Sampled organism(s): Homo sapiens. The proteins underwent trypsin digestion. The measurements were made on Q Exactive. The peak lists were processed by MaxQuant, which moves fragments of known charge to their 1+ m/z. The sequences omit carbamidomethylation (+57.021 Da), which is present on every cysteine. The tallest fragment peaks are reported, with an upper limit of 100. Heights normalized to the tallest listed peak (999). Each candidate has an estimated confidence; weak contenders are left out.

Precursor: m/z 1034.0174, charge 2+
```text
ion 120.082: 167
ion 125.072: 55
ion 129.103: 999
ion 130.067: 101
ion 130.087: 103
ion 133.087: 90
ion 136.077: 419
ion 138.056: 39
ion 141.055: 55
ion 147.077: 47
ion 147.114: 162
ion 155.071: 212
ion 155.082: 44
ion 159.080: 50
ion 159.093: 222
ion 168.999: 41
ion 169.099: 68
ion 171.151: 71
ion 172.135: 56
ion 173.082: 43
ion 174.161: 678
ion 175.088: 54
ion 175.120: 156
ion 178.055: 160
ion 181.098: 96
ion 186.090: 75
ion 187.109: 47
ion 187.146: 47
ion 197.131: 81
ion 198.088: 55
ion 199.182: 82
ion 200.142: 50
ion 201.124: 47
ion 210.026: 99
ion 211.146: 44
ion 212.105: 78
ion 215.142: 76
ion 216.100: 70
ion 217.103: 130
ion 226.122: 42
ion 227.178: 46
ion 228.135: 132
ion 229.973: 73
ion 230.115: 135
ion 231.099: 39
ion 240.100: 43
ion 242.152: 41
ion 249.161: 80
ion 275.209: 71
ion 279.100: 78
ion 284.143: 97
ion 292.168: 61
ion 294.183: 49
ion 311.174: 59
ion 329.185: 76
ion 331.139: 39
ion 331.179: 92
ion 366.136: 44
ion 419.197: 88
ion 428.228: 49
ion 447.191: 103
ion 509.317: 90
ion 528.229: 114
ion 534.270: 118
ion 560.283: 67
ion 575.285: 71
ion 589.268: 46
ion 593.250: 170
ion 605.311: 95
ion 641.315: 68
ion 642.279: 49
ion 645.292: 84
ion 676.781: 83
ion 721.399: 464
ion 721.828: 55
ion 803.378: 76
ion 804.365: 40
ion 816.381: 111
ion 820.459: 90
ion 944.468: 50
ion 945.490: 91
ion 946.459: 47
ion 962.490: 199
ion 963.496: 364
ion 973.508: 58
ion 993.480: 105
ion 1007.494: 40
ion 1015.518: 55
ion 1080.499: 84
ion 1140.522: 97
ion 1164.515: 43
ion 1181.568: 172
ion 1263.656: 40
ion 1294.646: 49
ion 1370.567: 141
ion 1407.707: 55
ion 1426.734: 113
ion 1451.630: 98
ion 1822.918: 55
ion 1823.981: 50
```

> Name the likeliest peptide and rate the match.
M[Oxidation]PPWIYNESLVPDAYKK (prob. 98%)

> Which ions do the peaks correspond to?
129.10 y1-H2O
130.09 y1-NH3
136.08 Y immonium
147.11 y1
159.09 W immonium
181.10 b2-CH4SO
217.10 a2
275.21 y2
447.19 internal PDAY
509.32 y4
528.23 b4
575.29 internal PDAYK
641.32 b5
721.40 y6
803.38 internal PWIYNE
804.37 b6
820.46 y7
1263.66 y11
1426.73 y12
1822.92 y15

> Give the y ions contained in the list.
y1, y2, y4, y6, y7, y11, y12 and y15.

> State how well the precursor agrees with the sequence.
A theoretical m/z of 1034.0164 puts the error at +0.9 ppm.

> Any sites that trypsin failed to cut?
1 skipped, after K16.

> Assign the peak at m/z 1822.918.
That's y15 at m/z 1822.918, in other words the last 15 residues (PWIYNESLVPDAYKK), charge 1+.